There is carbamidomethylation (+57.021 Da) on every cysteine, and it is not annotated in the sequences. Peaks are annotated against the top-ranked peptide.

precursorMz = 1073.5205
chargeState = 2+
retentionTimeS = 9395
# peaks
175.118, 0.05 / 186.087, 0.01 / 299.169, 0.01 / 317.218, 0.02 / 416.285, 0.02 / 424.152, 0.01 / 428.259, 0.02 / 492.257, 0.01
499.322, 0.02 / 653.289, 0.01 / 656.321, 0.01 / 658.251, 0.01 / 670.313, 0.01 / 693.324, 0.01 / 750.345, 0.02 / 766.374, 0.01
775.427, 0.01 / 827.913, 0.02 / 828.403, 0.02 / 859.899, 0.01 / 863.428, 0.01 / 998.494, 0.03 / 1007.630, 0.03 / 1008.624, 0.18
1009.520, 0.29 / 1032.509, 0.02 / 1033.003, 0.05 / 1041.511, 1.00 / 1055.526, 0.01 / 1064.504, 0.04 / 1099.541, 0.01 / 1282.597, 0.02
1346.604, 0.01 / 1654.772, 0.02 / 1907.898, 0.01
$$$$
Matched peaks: y1 +R 175.118, y4 +M[Oxidation]AV 492.257, y15^2 859.899, b2 +AN 186.087, b3 +L 299.169, b6 +ENQ 670.313, b15 1654.772, y4-CH4SO 428.259, y10-CH4SO 1099.541, y12-NH3 1346.604, b6-NH3 653.289, b7-NH3 766.374, b18-CH4SO 1907.898, p-CH4SO^2 1041.511, p-H2O^2 1064.504
Possible identities:
1. ANLENQIAEAEERGEM[Oxidation]AVR, probability 90%
Share of listed intensity explained: 60% | Protein match: Keratin, type II cytoskeletal 8 (krt8, Q6NWF6) | Position in protein: 353-371 | Measured neutral mass: 2145.026 Da | Residues the ladder does not order: A1-N2, N5-Q6, I7-E15, M16-V18

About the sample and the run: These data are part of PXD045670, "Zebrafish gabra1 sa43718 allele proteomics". The sample was prepared from Danio rerio. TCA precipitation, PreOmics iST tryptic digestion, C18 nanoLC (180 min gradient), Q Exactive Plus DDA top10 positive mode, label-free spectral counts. Conditions of this sample: material: whole brain homogenate. The protein sample was treated with trypsin for digestion.